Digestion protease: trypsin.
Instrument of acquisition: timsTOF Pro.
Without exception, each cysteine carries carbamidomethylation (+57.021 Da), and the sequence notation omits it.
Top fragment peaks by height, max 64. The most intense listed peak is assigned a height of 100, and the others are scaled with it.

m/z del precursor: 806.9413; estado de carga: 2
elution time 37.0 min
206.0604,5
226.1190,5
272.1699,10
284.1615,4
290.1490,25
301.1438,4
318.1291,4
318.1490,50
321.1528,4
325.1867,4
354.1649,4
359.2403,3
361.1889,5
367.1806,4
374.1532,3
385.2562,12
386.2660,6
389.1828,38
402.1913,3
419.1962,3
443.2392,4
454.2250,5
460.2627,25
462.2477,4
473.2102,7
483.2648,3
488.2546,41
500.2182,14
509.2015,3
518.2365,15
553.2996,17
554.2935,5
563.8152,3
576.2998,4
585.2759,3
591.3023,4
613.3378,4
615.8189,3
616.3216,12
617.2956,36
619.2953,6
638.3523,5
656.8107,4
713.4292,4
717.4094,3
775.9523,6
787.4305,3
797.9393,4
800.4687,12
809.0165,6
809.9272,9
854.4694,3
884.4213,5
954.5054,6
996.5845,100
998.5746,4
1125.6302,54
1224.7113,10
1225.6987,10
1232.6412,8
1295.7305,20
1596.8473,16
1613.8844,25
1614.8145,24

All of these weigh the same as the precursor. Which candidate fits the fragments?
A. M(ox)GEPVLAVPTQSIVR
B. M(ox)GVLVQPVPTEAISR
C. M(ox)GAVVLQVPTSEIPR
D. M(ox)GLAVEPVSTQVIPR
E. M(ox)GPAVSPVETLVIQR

Chosen: D (M(ox)GLAVEPVSTQVIPR).

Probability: 99%
Interpreted peaks: y9 (996.5845), y10 (1125.6302), b3 (318.1490), b5 (488.2546), b4 (389.1828), b6 (617.2956), a5 (460.2627), a3 (290.1490), y12 (1295.7305), b6-64 (553.2996), y3 (385.2562), y7 (800.4687), y2 (272.1699), y11 (1224.7113), a4 (361.1889), b4-64 (325.1867), int. PVS (284.1615), y6 (713.4292), prec-18^2+ (797.9393)